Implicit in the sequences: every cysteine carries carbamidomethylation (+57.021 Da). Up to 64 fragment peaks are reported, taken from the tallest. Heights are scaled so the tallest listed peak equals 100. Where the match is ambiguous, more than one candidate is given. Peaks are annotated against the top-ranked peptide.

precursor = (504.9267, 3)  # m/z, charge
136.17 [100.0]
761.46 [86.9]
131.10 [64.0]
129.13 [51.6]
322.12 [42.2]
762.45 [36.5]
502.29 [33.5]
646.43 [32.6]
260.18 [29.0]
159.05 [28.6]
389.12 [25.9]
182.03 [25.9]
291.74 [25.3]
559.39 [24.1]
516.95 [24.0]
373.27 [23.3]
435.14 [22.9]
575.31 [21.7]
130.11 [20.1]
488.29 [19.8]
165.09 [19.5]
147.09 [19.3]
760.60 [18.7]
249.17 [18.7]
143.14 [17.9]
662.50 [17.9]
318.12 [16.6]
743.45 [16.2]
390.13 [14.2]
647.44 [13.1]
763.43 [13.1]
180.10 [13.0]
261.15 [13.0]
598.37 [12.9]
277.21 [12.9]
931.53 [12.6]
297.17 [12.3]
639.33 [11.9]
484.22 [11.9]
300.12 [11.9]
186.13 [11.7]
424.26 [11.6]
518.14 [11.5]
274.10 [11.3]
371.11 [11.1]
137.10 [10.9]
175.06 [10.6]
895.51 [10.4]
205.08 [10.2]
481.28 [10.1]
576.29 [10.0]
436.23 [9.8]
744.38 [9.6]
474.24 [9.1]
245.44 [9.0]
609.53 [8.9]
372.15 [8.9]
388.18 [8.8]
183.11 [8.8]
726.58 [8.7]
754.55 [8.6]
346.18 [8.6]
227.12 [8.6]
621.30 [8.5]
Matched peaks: y1 +K = 147.09, y2 +L = 260.18, y3 +L = 373.27, y4 +D = 488.29, y5 +A = 559.39, y6 +S = 646.43, y7 +N(+0.98) = 761.46, y9 +GL = 931.53, b2 +SA = 159.05, b3 +Y = 322.12, b4 +L = 435.14, b6 +M(+15.99)G = 639.33, y1-H2O = 129.13, b6-H2O = 621.30, a2 = 131.10, immonium Y = 136.17, y6 isotope = 647.44, y7 isotope = 762.45
Peptide call: SAYLM(+15.99)GLN(+0.98)SADLLK (0.95)
Elemental formula: C66H109N15O23S | Error: +2.7 ppm | Explained intensity: 49% | Cleavages seen: 12 of 13 | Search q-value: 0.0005 | Neutral mass: 1511.758 Da | Residues whose order the peaks leave open: S1-A2

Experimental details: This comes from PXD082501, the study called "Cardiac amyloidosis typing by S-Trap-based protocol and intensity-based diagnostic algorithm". Sampled organism(s): Homo sapiens. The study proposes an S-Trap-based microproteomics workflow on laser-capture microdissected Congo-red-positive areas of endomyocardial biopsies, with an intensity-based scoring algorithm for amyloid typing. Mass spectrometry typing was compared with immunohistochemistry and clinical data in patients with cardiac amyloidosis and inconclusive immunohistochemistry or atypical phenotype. Recorded for this sample: material: endomyocardial biopsy, amyloid-rich microdissected area; clinical group: cardiac amyloidosis; extract: S-Trap tryptic digest. The proteins had been digested by trypsin. Acquired on Orbitrap Fusion with HCD. Fragment tolerance: 0.5 m/z.